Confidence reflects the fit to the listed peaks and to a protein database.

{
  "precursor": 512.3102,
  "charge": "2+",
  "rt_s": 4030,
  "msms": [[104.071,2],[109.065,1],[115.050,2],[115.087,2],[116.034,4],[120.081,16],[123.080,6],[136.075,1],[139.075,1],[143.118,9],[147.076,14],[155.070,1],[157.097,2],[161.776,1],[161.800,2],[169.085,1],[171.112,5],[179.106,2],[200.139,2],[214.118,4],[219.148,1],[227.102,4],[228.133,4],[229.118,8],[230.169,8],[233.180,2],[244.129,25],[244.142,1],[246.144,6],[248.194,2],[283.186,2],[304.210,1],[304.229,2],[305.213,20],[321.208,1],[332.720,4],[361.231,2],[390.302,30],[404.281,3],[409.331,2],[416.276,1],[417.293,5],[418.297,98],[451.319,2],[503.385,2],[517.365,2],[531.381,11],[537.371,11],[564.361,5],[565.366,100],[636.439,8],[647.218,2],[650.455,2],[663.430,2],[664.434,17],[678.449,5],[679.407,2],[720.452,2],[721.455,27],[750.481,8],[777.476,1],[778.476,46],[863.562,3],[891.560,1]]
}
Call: [TMTpro]-IFVGGLN 50%; else [TMTpro]-LFVGGLN 50%
Measured neutral mass: 1022.606 Da
Peak annotations for the leading candidate: 565.366 -> b2 | 418.297 -> b1 | 778.476 -> b5 | 390.302 -> a1 | 721.455 -> b4 | 305.213 -> whole tag | 664.434 -> b3 | 120.081 -> F immonium | 537.371 -> a2 | 143.118 -> int(GL-CO) | 636.439 -> a3 | 229.118 -> y2-NH3 | 750.481 -> a5 | 246.144 -> y2 | 171.112 -> int(GL) | 116.034 -> y1-NH3 | 228.133 -> y2-H2O | 214.118 -> int(VGG) | 863.562 -> a6 | 157.097 -> int(VG) | 115.050 -> y1-H2O | 891.560 -> b6

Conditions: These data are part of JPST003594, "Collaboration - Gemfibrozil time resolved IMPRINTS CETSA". Sampled organism(s): Homo sapiens. Sample conditions: strain: PC3; fraction: 18. The protease used was trypsin. Acquisition details: instrument Q Exactive, fragmentation HCD.